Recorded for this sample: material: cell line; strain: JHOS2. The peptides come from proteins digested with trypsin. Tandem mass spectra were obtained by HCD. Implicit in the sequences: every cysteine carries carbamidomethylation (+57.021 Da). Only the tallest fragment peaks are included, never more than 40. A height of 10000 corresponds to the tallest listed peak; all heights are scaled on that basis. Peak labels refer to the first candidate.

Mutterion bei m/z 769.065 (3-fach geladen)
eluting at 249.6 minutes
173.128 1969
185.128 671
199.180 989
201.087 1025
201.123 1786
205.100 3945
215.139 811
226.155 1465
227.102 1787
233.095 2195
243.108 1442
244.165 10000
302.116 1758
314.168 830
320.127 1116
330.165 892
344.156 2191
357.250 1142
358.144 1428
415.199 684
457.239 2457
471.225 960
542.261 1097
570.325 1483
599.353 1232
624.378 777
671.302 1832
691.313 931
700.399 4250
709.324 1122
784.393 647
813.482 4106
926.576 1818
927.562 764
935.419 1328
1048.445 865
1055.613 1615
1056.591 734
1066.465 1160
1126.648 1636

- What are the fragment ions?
  173.128 = int(SI-CO) | 185.128 = int(LA) | 201.087 = int(AE) | 201.123 = int(SI) | 205.100 = a(2) | 215.139 = int(IT) | 226.155 = y(2)-H2O | 227.102 = int(PE) | 233.095 = b(2) | 243.108 = int(NQ) | 244.165 = y(2) | 302.116 = b(3)-H2O | 320.127 = b(3) | 330.165 = int(SIE) | 344.156 = int(TNQ) | 357.250 = y(3) | 358.144 = int(PEM) | 415.199 = b(4)-H2O | 457.239 = int(ITNQ) | 471.225 = int(PEML) | 542.261 = int(PEMLA) | 599.353 = y(5) | 691.313 = b(6)-H2O | 700.399 = y(6) | 709.324 = b(6) | 813.482 = y(7) | 926.576 = y(8) | 935.419 = b(8) | 1048.445 = b(9)-H2O | 1055.613 = y(9) | 1066.465 = b(9) | 1126.648 = y(10)

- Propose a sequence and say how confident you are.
  TMSIEFPEMLAEIITNQIPK 99%

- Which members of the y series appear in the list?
  y2, y3, y5, y6, y7, y8, y9 and y10.

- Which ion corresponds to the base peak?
  The peak at m/z 244.165 comes from y(2), that is, the last 2 residues (PK), charge 1+.

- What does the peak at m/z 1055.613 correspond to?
  m/z 1055.613 is due to y(9), that is, the last 9 residues (EIITNQIPK), charge 1+.

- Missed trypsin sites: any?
  No site was missed.